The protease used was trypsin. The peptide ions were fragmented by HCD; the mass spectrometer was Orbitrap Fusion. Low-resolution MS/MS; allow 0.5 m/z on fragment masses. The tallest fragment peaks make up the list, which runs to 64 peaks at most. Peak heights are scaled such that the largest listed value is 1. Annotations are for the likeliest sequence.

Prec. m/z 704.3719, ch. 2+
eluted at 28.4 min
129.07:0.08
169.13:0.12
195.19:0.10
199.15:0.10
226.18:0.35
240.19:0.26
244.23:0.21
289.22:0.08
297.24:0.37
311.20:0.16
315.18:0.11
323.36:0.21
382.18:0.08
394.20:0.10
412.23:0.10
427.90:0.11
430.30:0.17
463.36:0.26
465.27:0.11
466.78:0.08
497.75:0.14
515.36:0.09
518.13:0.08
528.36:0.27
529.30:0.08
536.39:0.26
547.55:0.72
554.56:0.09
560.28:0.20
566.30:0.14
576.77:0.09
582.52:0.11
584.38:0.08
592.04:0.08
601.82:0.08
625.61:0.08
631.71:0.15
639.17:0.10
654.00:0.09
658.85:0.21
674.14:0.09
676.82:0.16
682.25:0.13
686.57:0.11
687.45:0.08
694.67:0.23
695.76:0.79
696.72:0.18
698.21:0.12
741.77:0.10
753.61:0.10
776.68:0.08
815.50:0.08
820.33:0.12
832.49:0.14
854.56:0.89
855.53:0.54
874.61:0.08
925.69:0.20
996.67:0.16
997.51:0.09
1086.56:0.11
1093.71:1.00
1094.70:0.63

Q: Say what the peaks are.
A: 226.18 -> b3-H2O, 244.23 -> b3, 289.22 -> y2, 297.24 -> b4-H2O, 315.18 -> b4, 412.23 -> b5, 427.90 -> y8++, 463.36 -> y9++, 465.27 -> b6-H2O, 528.36 -> y5, 529.30 -> y5 13C, 536.39 -> b7-H2O, 547.55 -> y11++, 695.76 -> p-H2O++, 854.56 -> y8, 855.53 -> y8 13C, 925.69 -> y9, 996.67 -> y10, 997.51 -> y10 13C, 1093.71 -> y11, 1094.70 -> y11 13C

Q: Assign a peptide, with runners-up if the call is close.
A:
#1 AATAPAAPTQPAANR	0.99